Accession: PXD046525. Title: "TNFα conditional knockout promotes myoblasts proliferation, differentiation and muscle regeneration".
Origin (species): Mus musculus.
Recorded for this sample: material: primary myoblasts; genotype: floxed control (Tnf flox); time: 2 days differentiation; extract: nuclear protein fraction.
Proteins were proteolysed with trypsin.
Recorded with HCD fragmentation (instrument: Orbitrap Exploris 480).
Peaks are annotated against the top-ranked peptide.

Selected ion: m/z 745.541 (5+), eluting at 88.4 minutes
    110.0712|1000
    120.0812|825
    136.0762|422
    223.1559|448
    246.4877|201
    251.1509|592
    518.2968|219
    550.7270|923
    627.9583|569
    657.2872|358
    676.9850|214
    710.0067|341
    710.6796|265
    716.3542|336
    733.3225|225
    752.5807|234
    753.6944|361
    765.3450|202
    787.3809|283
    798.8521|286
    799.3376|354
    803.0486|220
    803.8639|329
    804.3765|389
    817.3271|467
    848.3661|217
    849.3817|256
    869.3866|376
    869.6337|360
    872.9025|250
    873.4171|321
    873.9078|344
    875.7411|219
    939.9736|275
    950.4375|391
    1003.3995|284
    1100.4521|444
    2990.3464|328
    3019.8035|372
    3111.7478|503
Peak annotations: 657.29 = y5 | 817.33 = y6 | 1003.40 = y7 | 1100.45 = y8 | 550.73 = y8^2 | 733.32 = y11^2 | 798.85 = y12^2 | 848.37 = y13^2 | 251.15 = b2 | 872.90 = b16^2 | 627.96 = b17^3 | 676.99 = b18^3 | 710.01 = b19^3 | 753.69 = b20^3 | 223.16 = a2 | 110.07 = immonium H | 120.08 = immonium F | 136.08 = immonium Y
Likeliest peptide: HLYTADMFTHGIQSAAHFVMFFAPWC(cam)GHC(cam)QR (very likely)
Modifications: carbamidomethylation on C26 and carbamidomethylation on C29
Chemical formula: C169H235N47O42S4
Matched intensity: 55%
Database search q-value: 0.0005
From protein: Thioredoxin domain-containing protein 5 (Txndc5, Q91W90)
Position in protein: 50-80
Species: Mus musculus
Order not shown by the fragments: H1-L2, Y3-A16, F21-A23, G27-R31